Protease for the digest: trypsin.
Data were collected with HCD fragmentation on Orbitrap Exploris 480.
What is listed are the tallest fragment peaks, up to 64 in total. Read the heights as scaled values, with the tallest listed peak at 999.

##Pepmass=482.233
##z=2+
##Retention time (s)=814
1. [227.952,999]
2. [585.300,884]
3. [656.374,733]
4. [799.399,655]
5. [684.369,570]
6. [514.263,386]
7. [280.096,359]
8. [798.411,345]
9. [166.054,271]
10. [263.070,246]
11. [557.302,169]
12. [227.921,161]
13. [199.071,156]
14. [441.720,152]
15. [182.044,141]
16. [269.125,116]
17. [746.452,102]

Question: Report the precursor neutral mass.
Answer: With 1.00728 as the proton mass, (m/z − 1.00728) × 2 = 962.451 Da.

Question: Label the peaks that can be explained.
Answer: 166.054 y1 | 263.070 y2-NH3 | 269.125 b2-NH3 | 280.096 y2 | 514.263 b4 | 557.302 a5 | 585.300 b5 | 656.374 a6 | 684.369 b6 | 798.411 b7

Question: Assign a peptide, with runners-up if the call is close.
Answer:
  ERVEAVNM[Oxidation] (0.99)

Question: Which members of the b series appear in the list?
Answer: b4, b5, b6 and b7.

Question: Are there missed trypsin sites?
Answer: Number missed: 1, directly after R2.

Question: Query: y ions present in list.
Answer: y1 and y2.

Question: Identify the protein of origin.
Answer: Stress-70 protein, mitochondrial (Hspa9, P38647, Mus musculus), residues 577 to 584 (not unique: other genes encoding it, 3).